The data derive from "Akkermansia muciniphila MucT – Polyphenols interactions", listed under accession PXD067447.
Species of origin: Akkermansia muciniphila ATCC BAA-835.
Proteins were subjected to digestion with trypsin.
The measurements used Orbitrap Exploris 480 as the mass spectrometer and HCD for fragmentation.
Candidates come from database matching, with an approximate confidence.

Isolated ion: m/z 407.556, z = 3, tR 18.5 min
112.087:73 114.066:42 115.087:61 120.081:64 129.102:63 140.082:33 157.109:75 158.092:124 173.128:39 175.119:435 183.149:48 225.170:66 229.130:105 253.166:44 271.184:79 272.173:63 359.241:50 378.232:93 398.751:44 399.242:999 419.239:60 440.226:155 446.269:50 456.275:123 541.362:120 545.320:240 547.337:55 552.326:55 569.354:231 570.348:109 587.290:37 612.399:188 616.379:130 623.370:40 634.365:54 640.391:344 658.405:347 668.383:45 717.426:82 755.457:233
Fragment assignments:
mz,ion
112.09,immonium R-NH3
120.08,immonium F
157.11,y1-H2O
158.09,y1-NH3
175.12,y1
272.17,y2
419.24,y3
440.23,b4
547.34,y4
587.29,b5
634.37,y5
Peptide call: RAPDFSKFPR (0.99)
Elemental formula: C56H85N17O14 | Calculated mass: 1219.6462 Da | Matched intensity: 23% | Bonds covered: 6 of 9 | From protein: 1,4-dihydroxy-2-naphthoyl-CoA synthase (menB, B2UMY4) | Protein positions: 263-272 | Precursor neutral mass: 1219.646 Da | Order not fixed by the main ion series: R1-D4